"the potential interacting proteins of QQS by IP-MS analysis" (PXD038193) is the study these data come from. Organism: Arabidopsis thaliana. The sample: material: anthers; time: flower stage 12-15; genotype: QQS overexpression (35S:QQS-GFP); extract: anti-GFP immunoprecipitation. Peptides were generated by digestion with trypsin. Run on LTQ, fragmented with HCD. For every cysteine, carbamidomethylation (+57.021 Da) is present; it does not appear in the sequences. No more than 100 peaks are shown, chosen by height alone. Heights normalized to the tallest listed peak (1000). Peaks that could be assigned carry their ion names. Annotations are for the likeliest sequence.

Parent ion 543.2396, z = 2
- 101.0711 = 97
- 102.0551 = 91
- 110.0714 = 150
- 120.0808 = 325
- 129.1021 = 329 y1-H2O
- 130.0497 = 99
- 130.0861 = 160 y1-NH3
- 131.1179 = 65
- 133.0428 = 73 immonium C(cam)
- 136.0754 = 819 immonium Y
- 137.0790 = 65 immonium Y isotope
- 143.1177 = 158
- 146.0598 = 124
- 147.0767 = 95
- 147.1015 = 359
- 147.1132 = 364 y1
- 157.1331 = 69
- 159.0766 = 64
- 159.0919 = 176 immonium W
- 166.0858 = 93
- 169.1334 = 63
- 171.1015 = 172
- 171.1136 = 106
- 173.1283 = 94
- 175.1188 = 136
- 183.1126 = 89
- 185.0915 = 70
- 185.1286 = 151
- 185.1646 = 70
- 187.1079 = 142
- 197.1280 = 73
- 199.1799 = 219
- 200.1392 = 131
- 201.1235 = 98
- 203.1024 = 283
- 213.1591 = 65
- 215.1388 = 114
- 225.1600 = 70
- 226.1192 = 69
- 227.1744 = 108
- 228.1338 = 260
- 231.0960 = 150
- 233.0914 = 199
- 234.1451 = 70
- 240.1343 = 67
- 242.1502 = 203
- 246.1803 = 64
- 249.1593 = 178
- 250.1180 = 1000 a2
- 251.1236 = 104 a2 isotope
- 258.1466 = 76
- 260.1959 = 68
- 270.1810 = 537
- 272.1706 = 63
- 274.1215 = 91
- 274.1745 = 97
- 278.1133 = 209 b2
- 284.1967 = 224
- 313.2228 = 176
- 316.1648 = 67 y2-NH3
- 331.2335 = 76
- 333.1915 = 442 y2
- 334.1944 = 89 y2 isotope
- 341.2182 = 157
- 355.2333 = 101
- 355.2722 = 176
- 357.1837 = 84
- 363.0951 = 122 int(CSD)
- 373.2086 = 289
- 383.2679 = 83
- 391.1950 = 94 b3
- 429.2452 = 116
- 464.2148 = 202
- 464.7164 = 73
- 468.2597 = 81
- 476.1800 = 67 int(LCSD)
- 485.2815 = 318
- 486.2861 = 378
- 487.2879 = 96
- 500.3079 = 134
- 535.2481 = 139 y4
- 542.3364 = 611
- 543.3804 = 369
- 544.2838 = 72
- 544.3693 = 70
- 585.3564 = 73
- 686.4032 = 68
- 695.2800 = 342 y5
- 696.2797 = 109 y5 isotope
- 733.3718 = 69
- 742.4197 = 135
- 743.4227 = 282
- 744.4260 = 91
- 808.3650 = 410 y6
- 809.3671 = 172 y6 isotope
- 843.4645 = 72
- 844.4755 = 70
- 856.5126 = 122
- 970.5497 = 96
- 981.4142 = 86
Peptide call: NYLCSDWK (confidence 0.99)
Calculated mass: 1084.4648 Da
Mass error: -0.1 ppm
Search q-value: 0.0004
Precursor neutral mass: 1084.465 Da
Residues the ladder does not order: N1-Y2, S5-D6